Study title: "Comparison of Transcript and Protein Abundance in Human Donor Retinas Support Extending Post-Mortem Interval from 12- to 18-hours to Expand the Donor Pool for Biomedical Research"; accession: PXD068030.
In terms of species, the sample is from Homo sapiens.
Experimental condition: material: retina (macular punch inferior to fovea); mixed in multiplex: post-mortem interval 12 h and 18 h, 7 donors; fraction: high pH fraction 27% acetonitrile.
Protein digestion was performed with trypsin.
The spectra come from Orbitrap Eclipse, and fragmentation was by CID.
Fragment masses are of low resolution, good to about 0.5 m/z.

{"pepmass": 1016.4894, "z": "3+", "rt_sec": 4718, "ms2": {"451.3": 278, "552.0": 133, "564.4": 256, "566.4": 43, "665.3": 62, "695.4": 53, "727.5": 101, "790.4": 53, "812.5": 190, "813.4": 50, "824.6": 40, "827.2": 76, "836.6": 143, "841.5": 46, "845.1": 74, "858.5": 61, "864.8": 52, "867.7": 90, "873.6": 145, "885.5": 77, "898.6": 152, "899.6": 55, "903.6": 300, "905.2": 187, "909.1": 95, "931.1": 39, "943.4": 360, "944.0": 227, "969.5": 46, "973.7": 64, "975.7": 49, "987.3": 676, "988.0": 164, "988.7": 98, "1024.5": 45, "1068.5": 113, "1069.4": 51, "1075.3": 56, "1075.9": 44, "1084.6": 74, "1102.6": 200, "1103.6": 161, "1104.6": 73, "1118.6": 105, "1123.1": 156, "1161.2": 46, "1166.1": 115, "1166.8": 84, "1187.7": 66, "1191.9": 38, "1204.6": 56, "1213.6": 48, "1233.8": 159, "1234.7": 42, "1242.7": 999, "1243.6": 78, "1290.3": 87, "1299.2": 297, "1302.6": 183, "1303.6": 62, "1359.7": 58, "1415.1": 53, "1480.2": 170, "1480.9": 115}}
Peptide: [TMTpro]-SIC[Carbamidomethyl]FPDYDGPNTYEDAGNYIK[TMTpro] - firm, 99%
PTMs: a TMTpro tag on the N-terminus, carbamidomethylation on C3 and a TMTpro tag on K21 | Chemical formula: C124[13C]14H201N27[15N]4O44S | Organism: Homo sapiens | Precursor neutral mass: 3046.446 Da | Order taken from the database: S1-C3, P5-D6, P10-T12
Peaks accounted for:
y1 +K[TMTpro]: 451.3
y2 +I: 564.4
y3 +Y: 727.5
y4 +N: 841.5
y5 +G: 898.6
y6 +A: 969.5
y7 +D: 1084.6
y8 +E: 1213.6
y12++: 845.1
y13++ +G: 873.6
y14++ +D: 931.1
y17++ +PDY: 1118.6
b3 +[TMTpro]-SIC[Carbamidomethyl]: 665.3
b4 +F: 812.5
b6 +PD: 1024.5
b7 +Y: 1187.7
b8 +D: 1302.6
b12++: 836.6
b18++: 1161.2
b19++ +Y: 1242.7
b20++ +I: 1299.2
b13-H2O++: 909.1
b19-H2O++: 1233.8
b20-H2O++: 1290.3
b4 iso1: 813.4
y5 iso1: 899.6
b8 iso1: 1303.6